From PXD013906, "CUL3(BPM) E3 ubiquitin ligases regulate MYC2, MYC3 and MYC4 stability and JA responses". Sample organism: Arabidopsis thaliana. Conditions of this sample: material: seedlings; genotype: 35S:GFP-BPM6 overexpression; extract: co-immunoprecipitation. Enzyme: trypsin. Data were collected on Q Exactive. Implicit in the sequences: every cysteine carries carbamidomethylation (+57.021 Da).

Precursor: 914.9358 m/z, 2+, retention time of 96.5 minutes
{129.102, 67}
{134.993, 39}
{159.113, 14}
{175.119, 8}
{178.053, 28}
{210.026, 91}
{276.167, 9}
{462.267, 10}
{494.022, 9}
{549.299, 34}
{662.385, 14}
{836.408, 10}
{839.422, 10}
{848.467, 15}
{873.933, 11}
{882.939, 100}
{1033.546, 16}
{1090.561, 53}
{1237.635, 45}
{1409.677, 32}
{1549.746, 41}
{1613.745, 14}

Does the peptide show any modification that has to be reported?
Yes. What should be reported: oxidation on M4.

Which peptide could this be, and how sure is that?
SKGM[+15.9949]GDFGGQWLSSVTR
Estimated confidence: 0.99
Other contenders: n/a

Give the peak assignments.
175.119,y1
276.167,y2
462.267,y4
549.299,y5
662.385,y6
848.467,y7
882.939,precursor-CH4SO^2
1033.546,y9
1090.561,y10
1237.635,y11
1409.677,y13
1549.746,y15-CH4SO
1613.745,y15

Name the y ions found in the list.
y1, y2, y4, y5, y6, y7, y9, y10, y11, y13 and y15.

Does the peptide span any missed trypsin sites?
1 found, after K2.